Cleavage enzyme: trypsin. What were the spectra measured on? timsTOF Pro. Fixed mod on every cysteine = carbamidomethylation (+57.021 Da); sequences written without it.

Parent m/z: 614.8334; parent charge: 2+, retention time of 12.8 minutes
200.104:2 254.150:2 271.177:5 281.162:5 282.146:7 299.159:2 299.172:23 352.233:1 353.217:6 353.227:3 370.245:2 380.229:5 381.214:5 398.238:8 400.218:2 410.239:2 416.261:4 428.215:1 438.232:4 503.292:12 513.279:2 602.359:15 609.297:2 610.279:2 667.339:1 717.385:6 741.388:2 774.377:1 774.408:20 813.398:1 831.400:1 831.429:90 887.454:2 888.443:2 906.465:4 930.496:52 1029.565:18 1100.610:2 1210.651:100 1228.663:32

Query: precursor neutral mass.
A neutral mass of 1227.652 Da follows from (m/z − 1.00728) × 2.

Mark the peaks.
200.104 = b2; 271.177 = a3; 281.162 = b3-H2O; 282.146 = b3-NH3; 299.172 = b3; 370.245 = a4; 380.229 = b4-H2O; 381.214 = b4-NH3; 398.238 = b4; 416.261 = y4; 438.232 = b5-NH3; 503.292 = y5; 602.359 = y6; 609.297 = b7-H2O; 610.279 = b7-NH3; 717.385 = y7; 774.408 = y8; 813.398 = b9; 831.429 = y9; 930.496 = y10; 1029.565 = y11; 1100.610 = y12; 1228.663 = precursor

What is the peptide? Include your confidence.
QAVVGGDVSGIAR, probability 99%

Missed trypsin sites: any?
Count: 0.